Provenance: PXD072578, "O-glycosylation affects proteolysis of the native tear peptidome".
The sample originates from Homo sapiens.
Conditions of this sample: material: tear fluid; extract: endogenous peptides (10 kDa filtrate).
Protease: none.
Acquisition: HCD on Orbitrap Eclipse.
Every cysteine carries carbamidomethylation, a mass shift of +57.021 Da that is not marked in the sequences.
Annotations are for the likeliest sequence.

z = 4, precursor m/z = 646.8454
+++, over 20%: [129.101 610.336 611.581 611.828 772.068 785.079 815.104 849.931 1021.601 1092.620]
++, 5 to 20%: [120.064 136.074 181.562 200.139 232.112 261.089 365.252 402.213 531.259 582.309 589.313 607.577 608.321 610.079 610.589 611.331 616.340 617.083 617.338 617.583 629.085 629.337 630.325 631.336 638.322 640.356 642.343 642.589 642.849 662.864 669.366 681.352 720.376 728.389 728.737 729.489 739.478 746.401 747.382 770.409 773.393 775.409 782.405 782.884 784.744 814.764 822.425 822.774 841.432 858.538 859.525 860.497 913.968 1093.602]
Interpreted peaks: y1+ +T (120.064) | y6+ (729.489) | y6++ (365.252) | y7+ +E (858.538) | y8+ +Y (1021.601) | y9+ +A (1092.620) | y11++ +TM (662.864) | y12++ +D (720.376) | y14++ +CV (849.931) | y15++ +K (913.968) | y18+++ +EVK (728.389) | y19+++ +M (772.068) | y20+++ +K (814.764) | y21++++ +A (629.085) | b4+ (402.213) | b5+ +E (531.259) | b6+ +V (630.325) | b12++ (681.352) | b20+++ (784.744) | b21+++ +I (822.425) | y14-NH3++ (841.432) | b14-H2O++ (773.393) | precursor-H2O++++ (642.343) | precursor-NH3++++ (642.589) | imm(Y) (136.074) | y21++++ iso1 (629.337) | b20+++ iso1 (785.079) | y20+++ iso1 (815.104)
ID: AAKMEVKKCVDTMAYEKRVLIT
Probability correct: 0.99
Mods: only the fixed ones | Calculated monoisotopic mass: 2583.3587 Da | Precursor error: -2.4 ppm | Bond coverage: 17 of 21 | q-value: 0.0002 | Measured neutral mass: 2583.352 Da | Stretches of unproven order: C9-V10, K17-L20